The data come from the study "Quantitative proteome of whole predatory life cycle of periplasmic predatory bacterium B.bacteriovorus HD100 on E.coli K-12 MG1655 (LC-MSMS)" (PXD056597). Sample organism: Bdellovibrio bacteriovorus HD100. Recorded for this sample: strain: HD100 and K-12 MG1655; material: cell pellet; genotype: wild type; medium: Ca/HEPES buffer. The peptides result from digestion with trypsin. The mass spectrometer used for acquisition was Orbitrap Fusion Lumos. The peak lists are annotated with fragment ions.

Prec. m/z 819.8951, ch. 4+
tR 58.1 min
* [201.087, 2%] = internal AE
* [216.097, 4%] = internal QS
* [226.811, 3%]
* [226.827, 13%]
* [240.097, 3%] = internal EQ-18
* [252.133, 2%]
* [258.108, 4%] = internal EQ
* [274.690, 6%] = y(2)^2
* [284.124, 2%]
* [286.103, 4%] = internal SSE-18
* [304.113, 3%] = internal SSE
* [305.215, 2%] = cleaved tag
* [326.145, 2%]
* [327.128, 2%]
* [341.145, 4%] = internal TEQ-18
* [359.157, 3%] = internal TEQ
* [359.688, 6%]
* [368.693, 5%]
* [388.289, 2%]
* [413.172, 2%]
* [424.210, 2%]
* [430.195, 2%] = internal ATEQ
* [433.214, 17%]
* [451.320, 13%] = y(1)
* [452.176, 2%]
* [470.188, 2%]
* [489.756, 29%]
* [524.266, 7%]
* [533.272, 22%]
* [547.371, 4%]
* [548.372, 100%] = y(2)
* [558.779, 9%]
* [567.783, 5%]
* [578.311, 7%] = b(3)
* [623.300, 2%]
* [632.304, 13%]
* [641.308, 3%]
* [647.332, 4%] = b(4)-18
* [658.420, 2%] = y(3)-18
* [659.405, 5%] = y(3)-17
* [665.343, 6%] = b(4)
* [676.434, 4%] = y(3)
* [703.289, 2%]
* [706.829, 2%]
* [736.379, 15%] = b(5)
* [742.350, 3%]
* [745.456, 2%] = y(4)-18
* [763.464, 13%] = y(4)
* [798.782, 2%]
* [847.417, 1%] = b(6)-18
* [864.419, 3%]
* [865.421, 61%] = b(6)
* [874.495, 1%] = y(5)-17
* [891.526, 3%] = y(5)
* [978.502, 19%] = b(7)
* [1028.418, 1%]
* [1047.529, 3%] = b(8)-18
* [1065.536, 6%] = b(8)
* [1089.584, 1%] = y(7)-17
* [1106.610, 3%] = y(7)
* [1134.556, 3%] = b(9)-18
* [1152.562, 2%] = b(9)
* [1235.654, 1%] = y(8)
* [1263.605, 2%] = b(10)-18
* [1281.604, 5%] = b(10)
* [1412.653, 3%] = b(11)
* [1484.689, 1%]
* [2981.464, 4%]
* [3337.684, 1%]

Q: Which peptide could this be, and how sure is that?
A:
- (+304.21)-SADSAEISSEMAAEGEATEQSQSQPK(+304.21) (99%)